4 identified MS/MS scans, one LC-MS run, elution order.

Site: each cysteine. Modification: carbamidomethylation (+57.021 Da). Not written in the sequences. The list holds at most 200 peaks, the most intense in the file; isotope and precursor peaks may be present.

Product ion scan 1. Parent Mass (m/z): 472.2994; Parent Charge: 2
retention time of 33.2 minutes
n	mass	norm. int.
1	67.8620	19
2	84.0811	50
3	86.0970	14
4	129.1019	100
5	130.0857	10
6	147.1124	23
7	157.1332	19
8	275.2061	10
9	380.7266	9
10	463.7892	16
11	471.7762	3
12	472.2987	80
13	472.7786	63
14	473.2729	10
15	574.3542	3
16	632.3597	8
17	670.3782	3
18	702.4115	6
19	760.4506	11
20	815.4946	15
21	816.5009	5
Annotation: 129.1019: y1-18 | 472.2987: precursor(2+) | 84.0811: Imm-K-17 | 147.1124: y1 | 463.7892: precursor-17(2+) | 815.4946: y7 | 86.0970: Imm-L/I | 130.0857: y1-17 | 275.2061: y2 | 702.4115: y6 | 816.5009: y7 13C | 574.3542: y5
Candidates, best first:
  KLQLEGKK (0.99)

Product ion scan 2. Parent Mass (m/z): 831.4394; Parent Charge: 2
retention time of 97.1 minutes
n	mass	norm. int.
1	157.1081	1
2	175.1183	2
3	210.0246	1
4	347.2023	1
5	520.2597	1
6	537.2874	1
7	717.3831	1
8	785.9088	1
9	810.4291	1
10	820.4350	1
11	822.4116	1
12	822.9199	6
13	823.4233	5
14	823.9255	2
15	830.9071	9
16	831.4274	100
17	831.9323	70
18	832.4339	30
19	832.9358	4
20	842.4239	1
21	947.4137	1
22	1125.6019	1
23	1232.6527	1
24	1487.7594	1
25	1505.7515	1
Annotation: 822.9199: precursor-17(2+) | 823.4233: precursor-17(2+) 13C | 175.1183: y1 | 823.9255: precursor-17(2+) 13C2 | 537.2874: y4 | 1487.7594: b13 | 1125.6019: b10 | 1232.6527: y11 | 157.1081: y1-18 | 520.2597: y4-17 | 820.4350: y7 | 842.4239: b7 | 1505.7515: y13
Candidates, best first:
  RCLPMLAPSVPHQR (0.90)

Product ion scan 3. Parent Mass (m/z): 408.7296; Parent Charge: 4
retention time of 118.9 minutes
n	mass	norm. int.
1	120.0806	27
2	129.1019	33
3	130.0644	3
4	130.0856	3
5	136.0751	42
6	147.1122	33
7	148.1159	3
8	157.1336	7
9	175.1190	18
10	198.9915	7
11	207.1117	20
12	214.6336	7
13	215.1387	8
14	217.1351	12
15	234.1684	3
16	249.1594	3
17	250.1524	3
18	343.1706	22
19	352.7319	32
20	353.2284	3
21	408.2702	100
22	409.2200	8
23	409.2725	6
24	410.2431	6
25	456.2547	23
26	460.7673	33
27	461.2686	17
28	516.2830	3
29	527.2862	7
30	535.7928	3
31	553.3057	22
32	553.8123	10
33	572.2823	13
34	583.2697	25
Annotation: 460.7673: y7(2+) | 352.7319: y5(2+) | 120.0806: Imm-F | 456.2547: b4 | 553.3057: y9(2+) | 343.1706: b3 | 175.1190: y1 | 461.2686: y7(2+) 13C | 553.8123: y9(2+) 13C | 527.2862: b5 | 516.2830: y8-17(2+)
Candidates, best first:
  ARDLAGQTDLLFRR (0.90)

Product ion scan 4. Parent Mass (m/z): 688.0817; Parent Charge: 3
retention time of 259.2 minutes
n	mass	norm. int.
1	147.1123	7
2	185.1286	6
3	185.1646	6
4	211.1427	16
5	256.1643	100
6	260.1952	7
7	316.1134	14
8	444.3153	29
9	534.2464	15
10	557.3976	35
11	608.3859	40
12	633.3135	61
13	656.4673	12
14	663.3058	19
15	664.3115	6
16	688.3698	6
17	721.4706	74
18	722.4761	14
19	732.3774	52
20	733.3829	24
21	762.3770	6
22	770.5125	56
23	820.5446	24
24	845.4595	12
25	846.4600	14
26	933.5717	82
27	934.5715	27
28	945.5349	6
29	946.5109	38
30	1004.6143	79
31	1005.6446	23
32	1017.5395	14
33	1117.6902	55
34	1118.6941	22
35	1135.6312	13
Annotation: 256.1643: b3 | 933.5717: y8 | 1004.6143: y9 | 770.5125: y7 | 1117.6902: y10 | 557.3976: y5 | 444.3153: y4 | 934.5715: y8 13C | 1118.6941: y10 13C | 846.4600: b9 | 656.4673: y6 | 147.1123: y1 | 260.1952: y2 | 945.5349: b10 | 185.1286: internal AL
Candidates, best first:
  AALLGFTTAVLAYNVLALLK (0.99)
Looks chimeric with: AGRPLLIVAEDVEGEALATLVVNNMR [z=4] - 534.2464: y4 | 608.3859: b6 | 633.3135: y5 | 721.4706: b7 | 732.3774: y6 | 845.4595: y7 | 946.5109: y8 | 1017.5395: y9

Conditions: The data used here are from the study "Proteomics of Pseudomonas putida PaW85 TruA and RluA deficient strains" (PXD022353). The biological material was derived from Pseudomonas putida KT2440. The peptides result from digestion with trypsin. Instrument = LTQ Orbitrap XL.